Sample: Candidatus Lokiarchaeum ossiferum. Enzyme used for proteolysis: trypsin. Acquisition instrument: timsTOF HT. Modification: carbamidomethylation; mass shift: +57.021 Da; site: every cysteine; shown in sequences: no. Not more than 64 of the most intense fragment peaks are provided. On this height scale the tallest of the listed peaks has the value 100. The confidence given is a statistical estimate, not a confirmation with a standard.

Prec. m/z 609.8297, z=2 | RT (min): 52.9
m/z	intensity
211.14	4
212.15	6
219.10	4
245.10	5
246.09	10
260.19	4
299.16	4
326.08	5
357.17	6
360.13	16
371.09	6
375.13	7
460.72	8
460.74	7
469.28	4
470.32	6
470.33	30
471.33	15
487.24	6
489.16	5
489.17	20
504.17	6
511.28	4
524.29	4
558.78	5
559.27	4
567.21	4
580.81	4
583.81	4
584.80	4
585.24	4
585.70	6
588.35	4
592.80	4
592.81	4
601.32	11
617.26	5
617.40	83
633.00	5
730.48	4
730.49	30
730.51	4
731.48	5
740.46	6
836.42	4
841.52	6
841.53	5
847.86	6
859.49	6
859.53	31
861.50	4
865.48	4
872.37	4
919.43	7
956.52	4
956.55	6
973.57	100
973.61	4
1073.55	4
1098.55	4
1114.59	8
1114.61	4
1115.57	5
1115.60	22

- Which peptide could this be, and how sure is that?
  NMNEIFPIIK
Match confidence: 0.99
Lower-ranked matches: none close

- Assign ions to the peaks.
  - 260.19: y2
- 470.33: y4
- 617.40: y5
- 730.49: y6
- 859.53: y7
- 973.57: y8
- 246.09: b2
- 360.13: b3
- 489.17: b4
- 841.52: y7-H2O
- 956.55: y8-NH3
- 585.24: b5-NH3
- 601.32: prec-NH3++
- 357.17: int(NEI)
- 375.13: int(MNE)

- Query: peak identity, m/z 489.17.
  m/z 489.17 = b4; the first 4 residues (NMNE), charge 1+.

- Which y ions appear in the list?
  y2, y4, y5, y6, y7 and y8.

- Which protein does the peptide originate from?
  Transcription regulator TrmB N-terminal domain-containing protein (NEF87_003778, A0ABY6HVX3), residues 154 to 163.

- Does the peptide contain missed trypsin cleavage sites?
  The peptide contains none.